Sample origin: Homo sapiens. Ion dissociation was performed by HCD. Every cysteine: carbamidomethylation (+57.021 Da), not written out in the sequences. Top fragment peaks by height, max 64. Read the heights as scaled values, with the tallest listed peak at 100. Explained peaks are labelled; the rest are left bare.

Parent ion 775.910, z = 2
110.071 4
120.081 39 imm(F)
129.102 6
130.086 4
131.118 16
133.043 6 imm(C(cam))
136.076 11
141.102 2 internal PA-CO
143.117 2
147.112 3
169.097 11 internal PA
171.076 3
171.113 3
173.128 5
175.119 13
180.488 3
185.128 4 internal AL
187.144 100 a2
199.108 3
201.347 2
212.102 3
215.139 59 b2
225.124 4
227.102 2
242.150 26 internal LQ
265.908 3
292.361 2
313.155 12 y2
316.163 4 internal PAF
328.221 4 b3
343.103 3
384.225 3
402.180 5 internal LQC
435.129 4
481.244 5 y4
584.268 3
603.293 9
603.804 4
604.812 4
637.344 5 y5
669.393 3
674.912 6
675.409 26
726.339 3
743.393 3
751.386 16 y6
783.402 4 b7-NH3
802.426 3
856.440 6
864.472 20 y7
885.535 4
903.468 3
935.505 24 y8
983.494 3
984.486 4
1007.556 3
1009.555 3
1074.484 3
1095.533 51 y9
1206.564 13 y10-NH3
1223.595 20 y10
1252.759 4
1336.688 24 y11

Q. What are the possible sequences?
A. TILQCALNRPAFF
Match confidence: secure, 99%

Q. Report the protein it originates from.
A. Annexin A7 (ANXA7, P20073), residues 409 to 421.

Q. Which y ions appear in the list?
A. y2, y4, y5, y6, y7, y8, y9, y10 and y11.

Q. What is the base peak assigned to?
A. That's a2 at m/z 187.144, in other words the first 2 residues (TI), charge 1+, minus CO.

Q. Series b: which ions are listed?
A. b2 and b3.